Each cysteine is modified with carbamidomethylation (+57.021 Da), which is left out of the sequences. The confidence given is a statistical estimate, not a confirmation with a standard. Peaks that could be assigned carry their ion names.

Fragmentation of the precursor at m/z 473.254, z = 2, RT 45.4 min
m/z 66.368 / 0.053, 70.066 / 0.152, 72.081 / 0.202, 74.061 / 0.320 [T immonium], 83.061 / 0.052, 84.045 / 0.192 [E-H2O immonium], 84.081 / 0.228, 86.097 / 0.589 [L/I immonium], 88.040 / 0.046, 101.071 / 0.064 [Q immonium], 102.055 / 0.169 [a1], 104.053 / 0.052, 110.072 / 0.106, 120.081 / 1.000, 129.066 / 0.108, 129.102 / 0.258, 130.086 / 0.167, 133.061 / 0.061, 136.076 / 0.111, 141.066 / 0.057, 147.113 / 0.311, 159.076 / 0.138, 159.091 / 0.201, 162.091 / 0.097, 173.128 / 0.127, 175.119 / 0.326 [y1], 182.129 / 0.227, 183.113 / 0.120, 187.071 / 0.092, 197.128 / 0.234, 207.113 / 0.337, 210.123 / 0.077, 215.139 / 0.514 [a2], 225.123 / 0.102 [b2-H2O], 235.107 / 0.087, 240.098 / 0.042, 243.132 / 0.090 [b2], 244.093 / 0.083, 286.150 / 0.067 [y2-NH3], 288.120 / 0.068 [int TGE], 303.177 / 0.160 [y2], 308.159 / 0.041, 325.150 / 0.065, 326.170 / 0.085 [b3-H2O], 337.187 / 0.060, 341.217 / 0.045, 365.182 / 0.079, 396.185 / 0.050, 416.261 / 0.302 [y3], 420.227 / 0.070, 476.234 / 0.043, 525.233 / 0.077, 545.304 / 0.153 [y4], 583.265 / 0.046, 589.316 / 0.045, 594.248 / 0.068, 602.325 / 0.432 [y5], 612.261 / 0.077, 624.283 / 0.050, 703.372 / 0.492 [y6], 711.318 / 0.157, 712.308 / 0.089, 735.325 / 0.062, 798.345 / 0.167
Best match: ELTGELQR [high]
Elemental formula: C39H68N12O15; Share of listed intensity explained: 40%

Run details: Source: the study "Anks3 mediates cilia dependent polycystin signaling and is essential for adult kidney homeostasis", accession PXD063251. Source organism: Mus musculus. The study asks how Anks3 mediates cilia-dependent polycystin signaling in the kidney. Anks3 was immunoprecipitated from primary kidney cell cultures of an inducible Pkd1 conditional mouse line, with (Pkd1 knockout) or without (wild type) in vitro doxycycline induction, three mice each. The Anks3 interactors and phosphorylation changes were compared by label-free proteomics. Sample conditions: strain: Pkd1 flox/flox; Pax8rtTA; TetOCre; material: primary kidney cell culture; extract: anti-Anks3 immunoprecipitate, 75 kDa gel band. Digestion of the proteins employed trypsin. Spectra were acquired on Q Exactive Plus.